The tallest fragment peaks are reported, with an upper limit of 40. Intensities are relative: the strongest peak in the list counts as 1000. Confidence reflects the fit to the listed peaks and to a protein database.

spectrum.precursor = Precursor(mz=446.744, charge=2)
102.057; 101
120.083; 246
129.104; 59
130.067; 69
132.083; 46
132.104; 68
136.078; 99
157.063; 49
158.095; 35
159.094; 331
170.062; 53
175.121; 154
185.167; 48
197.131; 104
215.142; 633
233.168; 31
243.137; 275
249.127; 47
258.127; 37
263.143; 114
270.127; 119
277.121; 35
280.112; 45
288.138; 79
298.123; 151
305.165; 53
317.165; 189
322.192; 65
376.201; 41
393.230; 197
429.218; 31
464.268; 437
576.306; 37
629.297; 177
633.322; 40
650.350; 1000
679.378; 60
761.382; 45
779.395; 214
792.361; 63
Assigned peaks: 175.121 [y_1 +R], 322.192 [y_2 +F], 393.230 [y_3 +A], 464.268 [y_4 +A], 650.350 [y_5 +W], 779.395 [y_6 +E], 243.137 [b_2 +LE], 429.218 [b_3 +W], 158.095 [y_1-NH3], 305.165 [y_2-NH3], 376.201 [y_3-NH3], 633.322 [y_5-NH3], 317.165 [y_5-NH3(2+)], 761.382 [y_6-H2O], 215.142 [a_2], 258.127 [internal-WA], 102.057 [immonium E], 120.083 [immonium F], 159.094 [immonium W]
Best candidate: LEWAAFR
Estimated confidence: 50%
Close rivals: IEWAAFR [50%]
The I/L forms fit the peaks equally well.
Observed mass: 891.473 Da

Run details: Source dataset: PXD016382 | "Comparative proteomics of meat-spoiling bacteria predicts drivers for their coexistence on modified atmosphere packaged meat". Conditions of this sample: material: bacterial cells; medium: meat simulation medium; time: exponential growth phase. Protease: trypsin. Which instrument and fragmentation? Q Exactive HF-X and HCD.